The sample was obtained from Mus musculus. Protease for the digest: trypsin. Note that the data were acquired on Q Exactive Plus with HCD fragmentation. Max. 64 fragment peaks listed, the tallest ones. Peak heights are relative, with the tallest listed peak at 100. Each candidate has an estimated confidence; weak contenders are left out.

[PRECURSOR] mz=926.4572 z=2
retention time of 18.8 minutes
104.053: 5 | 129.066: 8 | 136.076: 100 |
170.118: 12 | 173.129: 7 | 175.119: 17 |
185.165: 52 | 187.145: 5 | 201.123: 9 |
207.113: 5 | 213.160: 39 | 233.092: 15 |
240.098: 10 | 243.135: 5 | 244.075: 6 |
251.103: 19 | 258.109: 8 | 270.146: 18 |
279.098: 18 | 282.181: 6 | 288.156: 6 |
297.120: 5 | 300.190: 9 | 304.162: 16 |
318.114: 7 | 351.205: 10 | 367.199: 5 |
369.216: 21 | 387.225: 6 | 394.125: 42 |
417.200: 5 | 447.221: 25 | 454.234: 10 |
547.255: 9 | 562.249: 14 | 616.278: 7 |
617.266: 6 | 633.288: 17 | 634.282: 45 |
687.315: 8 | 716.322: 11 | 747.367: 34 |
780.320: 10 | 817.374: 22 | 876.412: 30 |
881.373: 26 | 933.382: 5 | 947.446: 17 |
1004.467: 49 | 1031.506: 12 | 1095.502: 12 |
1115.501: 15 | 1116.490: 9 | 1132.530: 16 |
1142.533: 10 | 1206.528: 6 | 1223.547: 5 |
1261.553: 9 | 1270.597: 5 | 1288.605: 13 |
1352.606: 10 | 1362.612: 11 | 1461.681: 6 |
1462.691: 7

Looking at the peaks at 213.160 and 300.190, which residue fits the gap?
Peak-to-peak difference 87.030; matches serine (S), residue mass 87.032.

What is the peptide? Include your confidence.
VISSIEQK[hydroxyisobutyryl]TM[Oxidation]ADGNEK
Probability: 90%
Other possibilities: none

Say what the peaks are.
447.221 [y4], 562.249 [y5], 633.288 [y6], 780.320 [y7], 881.373 [y8], 1095.502 [y9], 1223.547 [y10], 1352.606 [y11], 213.160 [b2], 300.190 [b3], 387.225 [b4], 716.322 [y7-CH4SO], 817.374 [y8-CH4SO], 1031.506 [y9-CH4SO], 1206.528 [y10-NH3], 1288.605 [y11-CH4SO], 282.181 [b3-H2O], 369.216 [b4-H2O], 185.165 [a2], 270.146 [int ISS-H2O], 288.156 [int ISS], 417.200 [int SSIE], 104.053 [imm M]

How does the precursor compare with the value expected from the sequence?
That is an error of +3.6 ppm, since the calculated m/z is 926.4539.

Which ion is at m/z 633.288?
The ion observed at m/z 633.288 is y6. It represents the last 6 residues (ADGNEK), charge 1+.

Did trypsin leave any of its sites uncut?
Count: 0.

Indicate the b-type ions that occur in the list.
b2, b3 and b4.